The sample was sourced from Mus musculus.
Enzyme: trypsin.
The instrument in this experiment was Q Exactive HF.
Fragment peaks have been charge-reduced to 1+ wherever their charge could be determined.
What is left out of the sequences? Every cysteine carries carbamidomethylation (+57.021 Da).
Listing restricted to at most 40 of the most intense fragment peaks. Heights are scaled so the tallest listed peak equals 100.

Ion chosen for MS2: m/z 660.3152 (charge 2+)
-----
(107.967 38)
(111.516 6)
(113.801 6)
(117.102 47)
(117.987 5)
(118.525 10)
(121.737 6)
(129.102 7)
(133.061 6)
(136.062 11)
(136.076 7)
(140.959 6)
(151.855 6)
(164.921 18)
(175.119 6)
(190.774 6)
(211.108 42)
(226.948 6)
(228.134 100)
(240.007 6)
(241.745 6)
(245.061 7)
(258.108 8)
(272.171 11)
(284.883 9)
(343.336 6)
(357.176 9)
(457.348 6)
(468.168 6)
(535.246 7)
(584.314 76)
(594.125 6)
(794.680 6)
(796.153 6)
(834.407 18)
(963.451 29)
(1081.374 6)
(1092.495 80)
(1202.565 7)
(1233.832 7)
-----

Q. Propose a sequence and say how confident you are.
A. VQEESYPQSPR
Certainty: 0.99
Could also be: none

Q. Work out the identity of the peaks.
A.
175.119: y1
272.171: y2
584.314: y5
834.407: y7
963.451: y8
1092.495: y9
228.134: b2
357.176: b3
211.108: b2-17
258.108: internal-QE
136.076: immonium Y

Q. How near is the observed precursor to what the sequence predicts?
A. Against the calculated m/z of 660.3149, the error is +0.4 ppm.

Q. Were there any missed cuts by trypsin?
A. Missed cleavages: none.

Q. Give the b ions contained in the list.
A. b2 and b3.

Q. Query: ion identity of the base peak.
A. m/z 228.134 = b2; the first 2 residues (VQ), charge 1+.